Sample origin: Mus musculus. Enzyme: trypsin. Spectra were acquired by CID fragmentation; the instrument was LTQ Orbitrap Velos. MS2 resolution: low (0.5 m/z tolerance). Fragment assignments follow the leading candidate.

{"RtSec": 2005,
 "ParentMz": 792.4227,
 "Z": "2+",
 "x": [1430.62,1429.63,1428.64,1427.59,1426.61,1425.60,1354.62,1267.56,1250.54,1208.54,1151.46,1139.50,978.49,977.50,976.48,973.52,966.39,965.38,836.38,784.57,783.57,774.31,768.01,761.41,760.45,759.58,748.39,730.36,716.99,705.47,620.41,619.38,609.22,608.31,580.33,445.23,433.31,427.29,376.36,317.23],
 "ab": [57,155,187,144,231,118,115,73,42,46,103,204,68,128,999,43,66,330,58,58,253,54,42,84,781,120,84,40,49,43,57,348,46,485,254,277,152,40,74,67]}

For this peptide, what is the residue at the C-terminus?
K (lysine).

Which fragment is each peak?
  376.36 y1
  433.31 y2
  619.38 y3
  748.39 y4
  976.48 y6
  1139.50 y7
  1267.56 y8
  317.23 b1
  445.23 b2
  608.31 b3
  705.47 b4
  836.38 b5
  965.38 b6
  1151.46 b7
  1208.54 b8
  730.36 y4-18
  1250.54 y8-17
  427.29 b2-18
  580.33 a3
  783.57 p-18(2+)
  609.22 b3 13C
  620.41 y3 13C
  966.39 b6 13C
  977.50 y6 13C

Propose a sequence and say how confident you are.
(tmt)-SQYPMEWGK(tmt) (99%)

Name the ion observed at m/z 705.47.
m/z 705.47, ion b4, the first 4 residues (SQYP), charge 1+.

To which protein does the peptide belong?
Phosphatidylcholine:ceramide cholinephosphotransferase 1 (Sgms1, Q8VCQ6), residues 132 to 140.

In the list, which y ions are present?
y1, y2, y3, y4, y6, y7 and y8.

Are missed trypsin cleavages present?
Count: 0.